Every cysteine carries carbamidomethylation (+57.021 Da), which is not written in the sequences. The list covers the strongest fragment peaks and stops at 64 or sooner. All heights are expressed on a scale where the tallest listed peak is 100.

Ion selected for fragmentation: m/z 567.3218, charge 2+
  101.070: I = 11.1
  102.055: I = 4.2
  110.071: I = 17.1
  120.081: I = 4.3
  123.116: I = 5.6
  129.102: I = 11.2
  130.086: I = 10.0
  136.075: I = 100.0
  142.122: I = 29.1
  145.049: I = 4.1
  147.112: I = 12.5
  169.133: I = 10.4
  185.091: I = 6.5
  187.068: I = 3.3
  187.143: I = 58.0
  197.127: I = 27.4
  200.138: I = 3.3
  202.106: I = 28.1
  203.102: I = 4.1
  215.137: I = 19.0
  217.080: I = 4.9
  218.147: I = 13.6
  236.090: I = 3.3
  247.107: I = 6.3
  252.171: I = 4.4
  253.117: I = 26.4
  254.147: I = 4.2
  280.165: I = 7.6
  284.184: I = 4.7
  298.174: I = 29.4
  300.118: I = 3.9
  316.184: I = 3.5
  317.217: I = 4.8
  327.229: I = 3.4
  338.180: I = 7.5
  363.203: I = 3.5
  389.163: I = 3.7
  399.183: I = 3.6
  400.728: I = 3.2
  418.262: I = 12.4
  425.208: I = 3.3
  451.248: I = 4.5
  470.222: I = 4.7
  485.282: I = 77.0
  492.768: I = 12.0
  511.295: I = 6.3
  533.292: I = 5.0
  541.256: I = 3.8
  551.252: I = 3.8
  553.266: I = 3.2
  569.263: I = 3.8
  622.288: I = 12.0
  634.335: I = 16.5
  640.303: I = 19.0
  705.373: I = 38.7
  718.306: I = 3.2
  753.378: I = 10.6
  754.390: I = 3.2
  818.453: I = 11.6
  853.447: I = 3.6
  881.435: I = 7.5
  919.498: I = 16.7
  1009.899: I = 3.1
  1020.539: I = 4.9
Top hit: ITTLATDTVAK
Probability correct: 99%
Other candidates: n/a
PTMs: none
Mass error: -4.3 ppm
Bonds covered: 10 of 10
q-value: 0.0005
Precursor neutral mass: 1132.629 Da
Residues whose order the peaks leave open: none
Explained peaks:
  101.070: I = 11.1 = ?
  102.055: I = 4.2 = ?
  110.071: I = 17.1 = ?
  120.081: I = 4.3 = ?
  123.116: I = 5.6 = ?
  129.102: I = 11.2 = y(1)-H2O
  130.086: I = 10.0 = y(1)-NH3
  136.075: I = 100.0 = ?
  142.122: I = 29.1 = ?
  145.049: I = 4.1 = ?
  147.112: I = 12.5 = y(1)
  169.133: I = 10.4 = ?
  185.091: I = 6.5 = ?
  187.068: I = 3.3 = ?
  187.143: I = 58.0 = a(2)
  197.127: I = 27.4 = b(2)-H2O
  200.138: I = 3.3 = y(2)-H2O
  202.106: I = 28.1 = ?
  203.102: I = 4.1 = ?
  215.137: I = 19.0 = b(2)
  217.080: I = 4.9 = ?
  218.147: I = 13.6 = y(2)
  236.090: I = 3.3 = ?
  247.107: I = 6.3 = ?
  252.171: I = 4.4 = ?
  253.117: I = 26.4 = ?
  254.147: I = 4.2 = ?
  280.165: I = 7.6 = ?
  284.184: I = 4.7 = ?
  298.174: I = 29.4 = b(3)-H2O
  300.118: I = 3.9 = ?
  316.184: I = 3.5 = b(3)
  317.217: I = 4.8 = y(3)
  327.229: I = 3.4 = ?
  338.180: I = 7.5 = ?
  363.203: I = 3.5 = ?
  389.163: I = 3.7 = ATDT internal
  399.183: I = 3.6 = ?
  400.728: I = 3.2 = y(8)-H2O^2+
  418.262: I = 12.4 = y(4)
  425.208: I = 3.3 = ?
  451.248: I = 4.5 = y(9)-H2O^2+
  470.222: I = 4.7 = ?
  485.282: I = 77.0 = ?
  492.768: I = 12.0 = ?
  511.295: I = 6.3 = ?
  533.292: I = 5.0 = y(5)
  541.256: I = 3.8 = ?
  551.252: I = 3.8 = ?
  553.266: I = 3.2 = ?
  569.263: I = 3.8 = ?
  622.288: I = 12.0 = ?
  634.335: I = 16.5 = y(6)
  640.303: I = 19.0 = ?
  705.373: I = 38.7 = y(7)
  718.306: I = 3.2 = ?
  753.378: I = 10.6 = ?
  754.390: I = 3.2 = ?
  818.453: I = 11.6 = y(8)
  853.447: I = 3.6 = ?
  881.435: I = 7.5 = ?
  919.498: I = 16.7 = y(9)
  1009.899: I = 3.1 = ?
  1020.539: I = 4.9 = y(10)

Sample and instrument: The proteins were cleaved with trypsin. The spectra come from Q Exactive, and fragmentation was by HCD.